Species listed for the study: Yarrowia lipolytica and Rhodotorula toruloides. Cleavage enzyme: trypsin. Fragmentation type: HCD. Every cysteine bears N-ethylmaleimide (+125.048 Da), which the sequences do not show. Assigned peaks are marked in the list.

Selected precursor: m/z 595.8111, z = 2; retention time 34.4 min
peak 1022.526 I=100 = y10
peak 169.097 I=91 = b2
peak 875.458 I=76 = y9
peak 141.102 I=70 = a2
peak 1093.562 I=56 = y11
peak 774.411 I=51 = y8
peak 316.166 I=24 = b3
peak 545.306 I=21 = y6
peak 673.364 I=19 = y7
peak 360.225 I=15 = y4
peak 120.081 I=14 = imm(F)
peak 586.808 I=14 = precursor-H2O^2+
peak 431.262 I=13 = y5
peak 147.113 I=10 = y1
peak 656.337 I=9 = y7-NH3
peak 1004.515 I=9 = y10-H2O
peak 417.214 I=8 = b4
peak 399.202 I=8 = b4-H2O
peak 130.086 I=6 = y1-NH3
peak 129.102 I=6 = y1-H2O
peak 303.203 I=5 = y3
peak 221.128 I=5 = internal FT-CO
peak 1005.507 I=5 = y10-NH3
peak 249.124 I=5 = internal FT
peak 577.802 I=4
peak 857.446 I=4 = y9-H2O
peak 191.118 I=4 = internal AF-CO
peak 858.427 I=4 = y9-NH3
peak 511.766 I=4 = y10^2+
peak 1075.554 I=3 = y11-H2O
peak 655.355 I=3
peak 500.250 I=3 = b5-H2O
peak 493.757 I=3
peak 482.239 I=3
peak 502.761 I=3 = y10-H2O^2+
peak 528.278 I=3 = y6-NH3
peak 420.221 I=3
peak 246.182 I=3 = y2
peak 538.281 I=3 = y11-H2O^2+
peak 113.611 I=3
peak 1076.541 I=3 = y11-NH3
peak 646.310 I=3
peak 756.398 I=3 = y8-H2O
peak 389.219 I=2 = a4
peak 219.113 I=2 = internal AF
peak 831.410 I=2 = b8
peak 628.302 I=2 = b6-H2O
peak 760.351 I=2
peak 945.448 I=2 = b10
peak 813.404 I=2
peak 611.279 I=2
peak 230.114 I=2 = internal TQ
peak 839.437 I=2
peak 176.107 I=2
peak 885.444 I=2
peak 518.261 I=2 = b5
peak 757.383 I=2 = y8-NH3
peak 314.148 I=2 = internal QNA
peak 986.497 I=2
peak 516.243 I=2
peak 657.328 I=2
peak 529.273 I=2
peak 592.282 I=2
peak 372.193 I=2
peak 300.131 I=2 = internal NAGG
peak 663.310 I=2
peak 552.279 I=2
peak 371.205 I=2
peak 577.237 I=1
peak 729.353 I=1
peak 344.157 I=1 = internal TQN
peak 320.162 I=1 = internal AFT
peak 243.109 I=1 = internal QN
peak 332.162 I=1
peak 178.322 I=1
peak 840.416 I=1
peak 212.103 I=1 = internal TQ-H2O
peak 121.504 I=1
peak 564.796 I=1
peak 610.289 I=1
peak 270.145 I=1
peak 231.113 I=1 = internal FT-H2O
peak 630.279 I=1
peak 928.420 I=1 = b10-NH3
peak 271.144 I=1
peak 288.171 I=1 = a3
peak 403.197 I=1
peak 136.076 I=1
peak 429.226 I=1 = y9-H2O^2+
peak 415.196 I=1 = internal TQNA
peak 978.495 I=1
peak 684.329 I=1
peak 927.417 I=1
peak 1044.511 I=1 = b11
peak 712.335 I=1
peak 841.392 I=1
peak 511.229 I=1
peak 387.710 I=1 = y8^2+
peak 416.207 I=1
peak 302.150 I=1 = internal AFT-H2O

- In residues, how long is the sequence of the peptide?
  12 residues.

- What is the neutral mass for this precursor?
  Subtract 1.00728 from the m/z and multiply the result by 2: 1189.608 Da.

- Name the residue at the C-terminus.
  K, lysine.

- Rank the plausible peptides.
  1. PAFTTQNAGGVK	99%

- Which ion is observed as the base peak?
  That's y10 at m/z 1022.526, in other words the last 10 residues (FTTQNAGGVK), charge 1+.

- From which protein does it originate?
  Cytochrome b-c1 complex subunit 2, mitochondrial (FGENESH: predicted gene_17.68, A0A0K3CP13, Rhodotorula toruloides), residues 27 to 38 (shared; other genes: 2).